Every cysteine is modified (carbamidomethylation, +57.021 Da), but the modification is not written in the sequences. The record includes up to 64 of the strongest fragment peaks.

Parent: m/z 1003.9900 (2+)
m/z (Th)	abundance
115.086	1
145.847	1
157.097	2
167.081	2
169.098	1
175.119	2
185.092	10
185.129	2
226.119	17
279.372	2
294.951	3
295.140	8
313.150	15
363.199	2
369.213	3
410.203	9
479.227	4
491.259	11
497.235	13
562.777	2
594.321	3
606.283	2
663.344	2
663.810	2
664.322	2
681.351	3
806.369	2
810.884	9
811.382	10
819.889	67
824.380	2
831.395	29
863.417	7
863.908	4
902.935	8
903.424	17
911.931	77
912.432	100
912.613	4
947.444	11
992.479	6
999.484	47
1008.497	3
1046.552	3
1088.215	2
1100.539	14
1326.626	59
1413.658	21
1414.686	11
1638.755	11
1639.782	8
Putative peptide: LAPSPQSPETPAPQN[Deamidated]QTSR, 95%
Theoretical neutral mass: 2005.9705 Da
Mass error: -2.5 ppm
From protein: Protein Z-dependent protease inhibitor (SERPINA10, Q9UK55)
Protein positions: 22-40
Organism: Homo sapiens
Assignments: 157.097 (PS-CO internal); 167.081 (PS-H2O internal); 169.098 (AP internal); 175.119 (y1); 185.092 (PS internal); 185.129 (b2); 226.119 (PQ internal); 295.140 (SPQ-H2O internal); 313.150 (SPQ internal); 363.199 (y3); 369.213 (b4); 410.203 (PSPQ internal); 491.259 (y4); 497.235 (PSPQS internal); 594.321 (b6); 606.283 (y5); 663.344 (b7-H2O); 663.810 (y12++); 664.322 (b7-NH3); 681.351 (b7); 810.884 (y15-H2O++); 811.382 (y15-NH3++); 819.889 (y15++); 831.395 (y7); 902.935 (y17-H2O++); 903.424 (y17-NH3++); 911.931 (y17++); 912.432 (y17++ iso1); 947.444 (y18++); 999.484 (y9); 1008.497 (b10); 1100.539 (y10); 1326.626 (y12); 1413.658 (y13); 1638.755 (y15)

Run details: The sample is from Homo sapiens. Precursors were fragmented using HCD.